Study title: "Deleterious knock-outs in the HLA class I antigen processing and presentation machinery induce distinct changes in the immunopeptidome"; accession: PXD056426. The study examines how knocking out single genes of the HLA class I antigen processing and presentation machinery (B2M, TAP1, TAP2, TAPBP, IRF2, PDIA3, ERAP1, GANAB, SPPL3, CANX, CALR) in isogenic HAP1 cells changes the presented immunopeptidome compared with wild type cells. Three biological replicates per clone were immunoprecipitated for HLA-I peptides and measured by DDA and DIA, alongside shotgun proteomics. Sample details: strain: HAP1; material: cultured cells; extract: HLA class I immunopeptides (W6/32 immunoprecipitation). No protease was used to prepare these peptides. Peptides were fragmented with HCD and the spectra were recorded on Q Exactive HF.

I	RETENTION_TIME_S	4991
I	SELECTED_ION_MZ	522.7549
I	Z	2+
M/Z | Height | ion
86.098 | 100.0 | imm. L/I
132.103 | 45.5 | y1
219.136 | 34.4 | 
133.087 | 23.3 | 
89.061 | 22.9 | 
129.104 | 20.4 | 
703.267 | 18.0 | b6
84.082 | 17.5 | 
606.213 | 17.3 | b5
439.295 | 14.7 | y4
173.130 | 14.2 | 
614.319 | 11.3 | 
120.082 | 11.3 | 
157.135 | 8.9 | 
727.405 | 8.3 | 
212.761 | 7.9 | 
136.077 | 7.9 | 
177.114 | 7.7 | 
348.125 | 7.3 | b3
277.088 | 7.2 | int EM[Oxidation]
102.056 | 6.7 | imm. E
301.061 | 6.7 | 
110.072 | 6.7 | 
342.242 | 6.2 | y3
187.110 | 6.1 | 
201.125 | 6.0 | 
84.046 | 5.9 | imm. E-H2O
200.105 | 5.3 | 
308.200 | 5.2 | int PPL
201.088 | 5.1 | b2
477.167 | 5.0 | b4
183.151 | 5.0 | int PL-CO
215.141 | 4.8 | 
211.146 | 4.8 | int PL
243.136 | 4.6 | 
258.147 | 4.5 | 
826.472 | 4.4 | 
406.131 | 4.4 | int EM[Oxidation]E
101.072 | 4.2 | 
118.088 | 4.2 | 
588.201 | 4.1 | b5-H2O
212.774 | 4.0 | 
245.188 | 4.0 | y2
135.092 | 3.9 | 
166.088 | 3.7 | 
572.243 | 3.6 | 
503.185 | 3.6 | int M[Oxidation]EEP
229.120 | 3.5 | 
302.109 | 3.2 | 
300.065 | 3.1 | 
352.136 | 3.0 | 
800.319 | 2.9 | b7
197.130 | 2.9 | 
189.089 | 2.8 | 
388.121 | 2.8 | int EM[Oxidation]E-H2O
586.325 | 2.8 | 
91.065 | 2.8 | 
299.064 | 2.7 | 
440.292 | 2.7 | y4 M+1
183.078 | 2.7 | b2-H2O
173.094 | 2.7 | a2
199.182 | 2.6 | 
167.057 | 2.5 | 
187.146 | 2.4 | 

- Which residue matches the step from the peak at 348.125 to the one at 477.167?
  The residue mass of glutamate (E) is 129.043, which matches the gap of 129.042.

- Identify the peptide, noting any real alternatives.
  AEM[Oxidation]EEPPLL, probability 0.99

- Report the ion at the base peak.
  The ion observed at m/z 86.098 is imm. L/I. It represents the immonium ion of leucine or isoleucine.

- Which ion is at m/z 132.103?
  It is y1 at m/z 132.103: the last residue (L), charge 1+.

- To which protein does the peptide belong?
  Phosphatidylinositol-3,5-bisphosphate 3-phosphatase MTMR2 (MTMR2, Q13614), residues 71 to 79.